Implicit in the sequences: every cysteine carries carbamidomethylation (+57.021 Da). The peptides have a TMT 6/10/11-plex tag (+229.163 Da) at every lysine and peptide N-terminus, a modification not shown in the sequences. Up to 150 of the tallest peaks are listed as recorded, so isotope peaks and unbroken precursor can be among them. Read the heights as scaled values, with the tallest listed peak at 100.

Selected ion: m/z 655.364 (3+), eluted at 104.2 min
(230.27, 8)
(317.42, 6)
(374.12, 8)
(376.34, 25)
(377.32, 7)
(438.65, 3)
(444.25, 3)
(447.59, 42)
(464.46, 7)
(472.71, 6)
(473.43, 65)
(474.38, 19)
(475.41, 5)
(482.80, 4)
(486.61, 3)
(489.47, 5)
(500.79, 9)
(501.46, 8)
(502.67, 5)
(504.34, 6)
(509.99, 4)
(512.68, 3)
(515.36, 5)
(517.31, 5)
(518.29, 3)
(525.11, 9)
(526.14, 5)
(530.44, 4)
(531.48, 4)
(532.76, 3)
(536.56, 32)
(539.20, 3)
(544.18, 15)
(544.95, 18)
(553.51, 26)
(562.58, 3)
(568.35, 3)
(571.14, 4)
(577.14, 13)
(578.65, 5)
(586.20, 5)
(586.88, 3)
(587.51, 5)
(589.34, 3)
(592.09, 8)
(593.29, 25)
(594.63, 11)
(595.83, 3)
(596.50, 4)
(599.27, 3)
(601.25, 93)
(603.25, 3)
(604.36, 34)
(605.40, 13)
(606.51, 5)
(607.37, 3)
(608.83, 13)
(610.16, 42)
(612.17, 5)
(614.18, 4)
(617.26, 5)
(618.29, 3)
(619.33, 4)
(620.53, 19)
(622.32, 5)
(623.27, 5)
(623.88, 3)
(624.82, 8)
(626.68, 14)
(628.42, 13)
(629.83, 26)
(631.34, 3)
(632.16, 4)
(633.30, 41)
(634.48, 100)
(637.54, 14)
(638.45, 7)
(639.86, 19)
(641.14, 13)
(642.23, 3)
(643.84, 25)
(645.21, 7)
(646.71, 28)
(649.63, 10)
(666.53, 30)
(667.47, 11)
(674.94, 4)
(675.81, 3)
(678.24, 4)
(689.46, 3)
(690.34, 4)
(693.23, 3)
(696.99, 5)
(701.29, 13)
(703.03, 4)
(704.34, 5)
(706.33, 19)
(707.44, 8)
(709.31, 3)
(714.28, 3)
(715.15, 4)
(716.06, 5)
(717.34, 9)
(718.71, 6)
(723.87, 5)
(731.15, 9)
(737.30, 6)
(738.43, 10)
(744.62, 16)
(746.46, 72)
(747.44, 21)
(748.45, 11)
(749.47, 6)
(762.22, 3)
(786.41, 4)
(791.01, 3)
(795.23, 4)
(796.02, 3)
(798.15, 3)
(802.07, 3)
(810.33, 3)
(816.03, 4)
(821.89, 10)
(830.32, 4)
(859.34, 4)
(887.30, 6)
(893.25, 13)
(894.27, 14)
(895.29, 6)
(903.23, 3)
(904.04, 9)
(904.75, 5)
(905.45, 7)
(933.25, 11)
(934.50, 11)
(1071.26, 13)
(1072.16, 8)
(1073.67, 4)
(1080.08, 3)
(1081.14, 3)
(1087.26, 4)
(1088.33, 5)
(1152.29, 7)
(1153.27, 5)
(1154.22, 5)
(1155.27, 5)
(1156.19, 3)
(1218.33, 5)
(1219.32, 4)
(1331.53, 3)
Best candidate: STVQVCNSILCPK (almost certain, 99%)
Formula: C78[13C]8H148N20[15N]2O25S2
Explained intensity: 25%
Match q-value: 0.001
Taxon: Homo sapiens
Order not shown by the fragments: S1-V3, Q4-V5, C6-S8
What each peak is: 376.34 -> y(1) | 377.32 -> y(1) iso1 | 473.43 -> y(2) | 474.38 -> y(2) iso1 | 500.79 -> b(7)-H2O 2+ | 517.31 -> b(3) | 553.51 -> b(8) 2+ | 610.16 -> b(9) 2+ | 628.42 -> b(4)-NH3 | 633.30 -> y(3) | 649.63 -> precursor-H2O 3+ | 666.53 -> b(10) 2+ | 744.62 -> b(5) | 746.46 -> y(4) | 747.44 -> y(4) iso1

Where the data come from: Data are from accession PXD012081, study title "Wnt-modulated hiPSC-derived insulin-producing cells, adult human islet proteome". The sample material stems from Homo sapiens. Proteolysis: trypsin. Fragmentation: CID; instrument: Orbitrap Fusion. Fragment masses are of low resolution, good to about 0.5 m/z.